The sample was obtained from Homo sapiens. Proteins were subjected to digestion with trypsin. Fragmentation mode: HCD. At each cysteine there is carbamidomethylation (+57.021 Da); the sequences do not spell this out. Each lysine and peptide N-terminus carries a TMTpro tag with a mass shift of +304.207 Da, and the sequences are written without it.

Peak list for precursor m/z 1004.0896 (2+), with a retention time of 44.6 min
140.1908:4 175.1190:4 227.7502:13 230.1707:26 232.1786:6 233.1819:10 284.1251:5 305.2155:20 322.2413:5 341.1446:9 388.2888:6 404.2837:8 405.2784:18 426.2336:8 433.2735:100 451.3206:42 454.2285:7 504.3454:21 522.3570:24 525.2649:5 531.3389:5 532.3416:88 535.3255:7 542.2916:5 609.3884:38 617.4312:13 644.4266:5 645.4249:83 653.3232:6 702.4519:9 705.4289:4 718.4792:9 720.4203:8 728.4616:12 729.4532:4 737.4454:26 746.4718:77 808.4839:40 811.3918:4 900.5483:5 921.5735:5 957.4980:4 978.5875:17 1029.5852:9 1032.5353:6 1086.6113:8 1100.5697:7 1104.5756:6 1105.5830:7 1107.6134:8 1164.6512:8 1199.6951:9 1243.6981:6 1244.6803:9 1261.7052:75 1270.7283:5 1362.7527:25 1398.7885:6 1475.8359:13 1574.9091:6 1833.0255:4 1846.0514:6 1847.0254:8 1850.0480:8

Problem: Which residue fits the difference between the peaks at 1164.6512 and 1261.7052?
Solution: Peak-to-peak difference 97.0540; matches proline (P), residue mass 97.0528.

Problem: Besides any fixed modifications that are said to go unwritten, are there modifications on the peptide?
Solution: Negative.

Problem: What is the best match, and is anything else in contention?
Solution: QVITPGEGIAQSAK
How sure: 0.99

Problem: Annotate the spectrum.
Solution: y_1 451.3206 | y_2 522.3570 | y_3 609.3884 | y_4 737.4454 | y_5 808.4839 | y_6 921.5735 | y_7 978.5875 | y_9 1164.6512 | y_10 1261.7052 | y_11 1362.7527 | y_12 1475.8359 | y_13 1574.9091 | b_1 433.2735 | b_2 532.3416 | b_3 645.4249 | b_4 746.4718 | b_6 900.5483 | b_7 1029.5852 | b_8 1086.6113 | b_9 1199.6951 | b_10 1270.7283 | b_11 1398.7885 | y_4-NH3 720.4203 | y_10-H2O 1243.6981 | y_10-NH3 1244.6803 | b_4-H2O 728.4616 | a_1 405.2784 | a_2 504.3454 | a_3 617.4312 | a_4 718.4792 | PGE internal 284.1251 | PGEG internal 341.1446 | PGEGI internal 454.2285 | PGEGIA internal 525.2649 | tag ion 305.2155

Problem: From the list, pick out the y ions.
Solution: y1, y2, y3, y4, y5, y6, y7, y9, y10, y11, y12 and y13.

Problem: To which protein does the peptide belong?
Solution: YEATS domain-containing protein 2 (YEATS2, Q9ULM3), residues 631 to 644.